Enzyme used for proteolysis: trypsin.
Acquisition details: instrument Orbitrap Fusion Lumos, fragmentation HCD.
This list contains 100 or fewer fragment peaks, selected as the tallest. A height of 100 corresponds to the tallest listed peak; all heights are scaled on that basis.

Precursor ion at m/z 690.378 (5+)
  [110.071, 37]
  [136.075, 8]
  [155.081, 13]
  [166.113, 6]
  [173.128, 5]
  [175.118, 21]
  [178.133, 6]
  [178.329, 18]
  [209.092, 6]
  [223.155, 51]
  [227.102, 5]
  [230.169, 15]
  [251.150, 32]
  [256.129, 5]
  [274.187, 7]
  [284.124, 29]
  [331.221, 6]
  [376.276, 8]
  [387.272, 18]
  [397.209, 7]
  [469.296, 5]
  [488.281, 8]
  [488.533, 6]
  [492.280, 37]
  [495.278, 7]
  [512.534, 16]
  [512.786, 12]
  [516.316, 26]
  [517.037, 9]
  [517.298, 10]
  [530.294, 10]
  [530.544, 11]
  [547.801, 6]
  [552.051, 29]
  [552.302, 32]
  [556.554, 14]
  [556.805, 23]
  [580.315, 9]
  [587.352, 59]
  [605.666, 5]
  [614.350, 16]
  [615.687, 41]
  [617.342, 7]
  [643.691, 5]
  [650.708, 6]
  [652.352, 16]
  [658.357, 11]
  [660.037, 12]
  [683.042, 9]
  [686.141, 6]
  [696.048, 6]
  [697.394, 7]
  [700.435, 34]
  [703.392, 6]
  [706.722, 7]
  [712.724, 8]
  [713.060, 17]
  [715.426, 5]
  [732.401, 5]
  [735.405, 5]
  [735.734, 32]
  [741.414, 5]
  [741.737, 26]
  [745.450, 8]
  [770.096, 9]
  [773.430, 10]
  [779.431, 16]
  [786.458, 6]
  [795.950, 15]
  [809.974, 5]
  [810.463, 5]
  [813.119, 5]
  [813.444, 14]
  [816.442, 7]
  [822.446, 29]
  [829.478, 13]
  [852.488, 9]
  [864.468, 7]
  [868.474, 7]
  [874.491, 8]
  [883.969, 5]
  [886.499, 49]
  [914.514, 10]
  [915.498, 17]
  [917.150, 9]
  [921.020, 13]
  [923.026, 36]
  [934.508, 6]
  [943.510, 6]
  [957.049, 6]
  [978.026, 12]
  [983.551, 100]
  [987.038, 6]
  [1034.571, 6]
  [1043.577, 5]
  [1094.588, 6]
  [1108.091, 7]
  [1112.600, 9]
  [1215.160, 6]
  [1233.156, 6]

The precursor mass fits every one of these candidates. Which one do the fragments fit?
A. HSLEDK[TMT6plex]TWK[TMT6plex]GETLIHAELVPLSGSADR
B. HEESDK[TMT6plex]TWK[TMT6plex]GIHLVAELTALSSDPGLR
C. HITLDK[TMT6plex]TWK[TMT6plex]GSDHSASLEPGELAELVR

Option C: HITLDK[TMT6plex]TWK[TMT6plex]GSDHSASLEPGELAELVR. Ion matches (b and y): 2 for A, 2 for B and 22 for C.

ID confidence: 99%
Matched peaks: y1 at 175.118; y2 at 274.187; y3 at 387.272; y4 at 516.316; y5 at 587.352; y6 at 700.435; y7 at 829.478; y8 at 886.499; y9 at 983.551; y9++ at 492.280; y10 at 1112.600; y10++ at 556.805; b2 at 251.150; b5 at 580.315; b12++ at 921.020; b12+++ at 614.350; b13+++ at 660.037; b15+++ at 712.724; b16+++ at 741.737; b17+++ at 779.431; b18++ at 1233.156; b18+++ at 822.446; y10-H2O at 1094.588; y10-H2O++ at 547.801; a2 at 223.155; PG internal at 155.081; EP-H2O internal at 209.092; EP internal at 227.102; EPG internal at 284.124; LEPG internal at 397.209; K[TMT6plex]GSD internal at 617.342; H immonium at 110.071; tag ion at 230.169; b15+++ 13C at 713.060